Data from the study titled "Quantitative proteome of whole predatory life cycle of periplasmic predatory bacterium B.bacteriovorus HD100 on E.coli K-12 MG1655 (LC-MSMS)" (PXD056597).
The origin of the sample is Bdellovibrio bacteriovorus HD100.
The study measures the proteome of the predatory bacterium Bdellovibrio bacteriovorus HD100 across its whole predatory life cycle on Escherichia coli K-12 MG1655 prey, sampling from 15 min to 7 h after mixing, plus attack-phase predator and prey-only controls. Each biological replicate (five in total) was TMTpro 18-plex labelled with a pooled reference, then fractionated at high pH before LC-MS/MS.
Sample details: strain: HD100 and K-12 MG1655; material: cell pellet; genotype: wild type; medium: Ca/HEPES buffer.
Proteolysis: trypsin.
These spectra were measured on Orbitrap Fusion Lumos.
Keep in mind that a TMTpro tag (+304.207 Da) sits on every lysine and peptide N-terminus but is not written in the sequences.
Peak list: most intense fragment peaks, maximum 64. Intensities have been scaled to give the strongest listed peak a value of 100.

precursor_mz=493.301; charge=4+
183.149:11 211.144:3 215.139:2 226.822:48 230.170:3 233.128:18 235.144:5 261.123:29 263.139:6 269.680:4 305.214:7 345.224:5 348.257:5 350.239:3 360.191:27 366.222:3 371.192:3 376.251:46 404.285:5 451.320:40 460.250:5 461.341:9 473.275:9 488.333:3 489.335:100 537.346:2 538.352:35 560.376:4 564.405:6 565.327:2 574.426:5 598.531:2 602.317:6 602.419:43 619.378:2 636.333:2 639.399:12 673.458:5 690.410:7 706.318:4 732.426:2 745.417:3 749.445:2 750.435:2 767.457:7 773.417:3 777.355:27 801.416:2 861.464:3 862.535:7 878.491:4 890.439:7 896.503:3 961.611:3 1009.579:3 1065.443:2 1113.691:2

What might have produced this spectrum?
ALIPYVIEQTSK
Match probability: 99%

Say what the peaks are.
451.320,y1 +K
538.352,y2 +S
269.680,y2^2
639.399,y3 +T
767.457,y4 +Q
896.503,y5 +E
1009.579,y6 +I
376.251,b1 +A
489.335,b2 +L
602.419,b3 +I
862.535,b5 +PY
961.611,b6 +V
749.445,y4-H2O
750.435,y4-NH3
878.491,y5-H2O
732.426,y10-H2O^2
348.257,a1
461.341,a2
574.426,a3
183.149,internal IP-CO
211.144,internal IP
233.128,internal PY-CO
235.144,internal YV-CO
261.123,internal PY
263.139,internal YV
360.191,internal PYV
371.192,internal IEQ
473.275,internal IPYV
602.317,internal PYVIE
305.214,intact tag

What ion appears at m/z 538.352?
Assignment for m/z 538.352: y2, i.e. the last 2 residues (SK), charge 1+.

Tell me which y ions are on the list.
y1, y2, y3, y4, y5 and y6.

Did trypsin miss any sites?
Missed sites: 0.

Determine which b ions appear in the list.
b1, b2, b3, b5 and b6.